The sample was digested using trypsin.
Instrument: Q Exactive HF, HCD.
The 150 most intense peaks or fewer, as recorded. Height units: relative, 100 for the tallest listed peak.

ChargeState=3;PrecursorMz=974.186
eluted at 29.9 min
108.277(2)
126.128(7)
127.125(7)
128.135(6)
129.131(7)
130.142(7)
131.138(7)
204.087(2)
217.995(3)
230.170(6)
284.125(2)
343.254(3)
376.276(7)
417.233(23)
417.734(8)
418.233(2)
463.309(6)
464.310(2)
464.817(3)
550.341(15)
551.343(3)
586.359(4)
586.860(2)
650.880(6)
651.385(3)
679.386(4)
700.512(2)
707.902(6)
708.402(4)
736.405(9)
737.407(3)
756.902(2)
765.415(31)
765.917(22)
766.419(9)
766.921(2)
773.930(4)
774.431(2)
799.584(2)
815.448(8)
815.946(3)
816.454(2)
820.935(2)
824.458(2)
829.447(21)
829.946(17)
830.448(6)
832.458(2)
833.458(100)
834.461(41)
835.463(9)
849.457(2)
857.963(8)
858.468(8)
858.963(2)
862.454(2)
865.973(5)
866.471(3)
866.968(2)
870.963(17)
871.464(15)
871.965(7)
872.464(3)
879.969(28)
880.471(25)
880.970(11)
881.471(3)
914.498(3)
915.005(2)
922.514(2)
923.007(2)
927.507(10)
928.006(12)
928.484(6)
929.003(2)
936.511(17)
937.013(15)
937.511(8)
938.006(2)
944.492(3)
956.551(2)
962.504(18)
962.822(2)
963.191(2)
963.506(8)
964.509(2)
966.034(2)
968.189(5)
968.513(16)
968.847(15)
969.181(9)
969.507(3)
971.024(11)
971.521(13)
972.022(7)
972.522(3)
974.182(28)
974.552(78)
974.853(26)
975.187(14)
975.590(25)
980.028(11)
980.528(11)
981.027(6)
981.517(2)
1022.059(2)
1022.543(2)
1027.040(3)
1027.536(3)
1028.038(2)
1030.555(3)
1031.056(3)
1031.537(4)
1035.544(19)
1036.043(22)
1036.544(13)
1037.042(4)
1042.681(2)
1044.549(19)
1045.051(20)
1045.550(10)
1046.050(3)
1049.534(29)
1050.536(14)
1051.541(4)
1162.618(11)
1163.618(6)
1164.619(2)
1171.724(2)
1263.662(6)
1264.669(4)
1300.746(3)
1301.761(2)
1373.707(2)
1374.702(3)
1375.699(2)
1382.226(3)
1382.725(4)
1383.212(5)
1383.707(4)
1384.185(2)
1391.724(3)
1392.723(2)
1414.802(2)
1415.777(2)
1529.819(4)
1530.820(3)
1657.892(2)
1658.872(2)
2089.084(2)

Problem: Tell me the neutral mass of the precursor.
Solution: Mass (neutral) 2919.536 Da, computed as (m/z − 1.00728) × 3.

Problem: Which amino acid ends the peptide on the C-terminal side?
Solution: K, lysine.

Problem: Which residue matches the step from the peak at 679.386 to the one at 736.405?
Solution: The separation is 57.019, consistent with glycine (G) at residue mass 57.021.

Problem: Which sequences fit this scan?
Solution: [TMT6plex]-IK[TMT6plex]VENEENDQTLSEPGESSK[TMT6plex]
Confidence: very strong
Close rivals: none in contention

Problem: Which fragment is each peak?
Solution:
y1 +K[TMT6plex] 376.276
y2 +S 463.309
y3 +S 550.341
y4 +E 679.386
y5 +G 736.405
y6 +P 833.458
y6 2+ 417.233
y7 +E 962.504
y8 +S 1049.534
y9 +L 1162.618
y10 +T 1263.662
y11 +Q 1391.724
b1 +[TMT6plex]-I 343.254
b2 +K[TMT6plex] 700.512
b3 +V 799.584
b4 2+ +E 464.817
b6 2+ +NE 586.359
b7 +E 1300.746
b7 2+ 650.880
b8 +N 1414.802
b8 2+ 707.902
b9 +D 1529.819
b9 2+ 765.415
b10 +Q 1657.892
b10 2+ 829.447
b11 2+ +T 879.969
b12 2+ +L 936.511
b13 2+ +S 980.028
b14 2+ +E 1044.549
y6-H2O 815.448
y7-H2O 944.492
y11-H2O 1373.707
y11-NH3 1374.702
b9-NH3 2+ 756.902
b10-NH3 2+ 820.935
b11-H2O 2+ 870.963
b12-H2O 2+ 927.507
b13-H2O 2+ 971.024
b14-H2O 2+ 1035.544
precursor-H2O 3+ 968.189
precursor-NH3 3+ 968.513
precursor 3+ 974.182
int(EPG) 284.125
whole tag 230.170
tag reporter 126.128
tag reporter 127.125
tag reporter 128.135
tag reporter 129.131
tag reporter 130.142
tag reporter 131.138
y6 2+ iso1 417.734
y6 2+ iso2 418.233
y2 iso1 464.310
y3 iso1 551.343
b6 2+ iso1 586.860
b7 2+ iso1 651.385
b8 2+ iso1 708.402
y5 iso1 737.407
b9 2+ iso1 765.917
b9 2+ iso2 766.419
b9 2+ iso3 766.921
y6-H2O iso1 816.454
b10 2+ iso1 829.946
b10 2+ iso2 830.448
y6 iso1 834.461
y6 iso2 835.463
b11-H2O 2+ iso1 871.464
b11-H2O 2+ iso2 871.965
b11-H2O 2+ iso3 872.464
b11 2+ iso1 880.471
b11 2+ iso2 880.970
b11 2+ iso3 881.471
b12-H2O 2+ iso1 928.006
b12 2+ iso1 937.013
b12 2+ iso2 937.511
b12 2+ iso3 938.006
y7 iso1 963.506
y7 iso2 964.509
precursor-NH3 3+ iso1 968.847
precursor-NH3 3+ iso2 969.181
b13-H2O 2+ iso1 971.521
b13-H2O 2+ iso2 972.022
b13-H2O 2+ iso3 972.522
b13 2+ iso1 980.528
b13 2+ iso2 981.027
b14-H2O 2+ iso1 1036.043
b14-H2O 2+ iso2 1036.544
b14-H2O 2+ iso3 1037.042
b14 2+ iso1 1045.051
b14 2+ iso2 1045.550
b14 2+ iso3 1046.050
y8 iso1 1050.536
y8 iso2 1051.541
y9 iso1 1163.618
y9 iso2 1164.619
y10 iso1 1264.669
y11-NH3 iso1 1375.699
y11 iso1 1392.723
b9 iso1 1530.820